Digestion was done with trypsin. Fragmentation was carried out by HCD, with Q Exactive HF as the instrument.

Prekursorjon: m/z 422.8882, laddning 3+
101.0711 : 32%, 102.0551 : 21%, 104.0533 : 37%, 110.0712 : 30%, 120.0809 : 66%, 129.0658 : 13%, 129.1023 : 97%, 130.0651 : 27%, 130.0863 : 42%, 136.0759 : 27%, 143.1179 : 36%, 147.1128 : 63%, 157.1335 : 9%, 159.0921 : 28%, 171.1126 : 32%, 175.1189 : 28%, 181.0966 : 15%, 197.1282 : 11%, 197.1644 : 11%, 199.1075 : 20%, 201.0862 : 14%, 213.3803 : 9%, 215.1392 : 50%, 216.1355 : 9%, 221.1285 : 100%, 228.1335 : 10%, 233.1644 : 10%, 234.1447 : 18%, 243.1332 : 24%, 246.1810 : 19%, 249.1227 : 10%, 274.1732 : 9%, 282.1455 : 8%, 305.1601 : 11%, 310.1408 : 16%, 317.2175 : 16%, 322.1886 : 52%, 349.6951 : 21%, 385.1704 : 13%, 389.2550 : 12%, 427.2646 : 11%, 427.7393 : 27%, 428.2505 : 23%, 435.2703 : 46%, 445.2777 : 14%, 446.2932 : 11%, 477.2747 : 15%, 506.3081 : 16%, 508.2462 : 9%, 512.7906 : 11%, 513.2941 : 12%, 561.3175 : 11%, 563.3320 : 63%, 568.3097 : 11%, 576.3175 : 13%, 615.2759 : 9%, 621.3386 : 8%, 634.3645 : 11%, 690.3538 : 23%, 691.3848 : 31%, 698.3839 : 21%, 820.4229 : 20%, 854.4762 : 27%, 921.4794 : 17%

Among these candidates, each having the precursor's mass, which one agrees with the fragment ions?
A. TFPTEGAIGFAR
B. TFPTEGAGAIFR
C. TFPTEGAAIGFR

Option B.

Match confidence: almost certain
Ion assignments:
102.0551 immonium E
120.0809 immonium F
175.1189 y1
221.1285 a2
249.1227 b2
305.1601 y2-NH3
322.1886 y2
385.1704 int PTEG
435.2703 y3
506.3081 y4
563.3320 y5
615.2759 b6-H2O
634.3645 y6
691.3848 y7
820.4229 y8
921.4794 y9
Likely also present: KFIWDMQAVK/3 at m/z 422.56, with y1 147.1128, y2 246.1810, y3 317.2175, b3 389.2550, y4 445.2777, y5 576.3175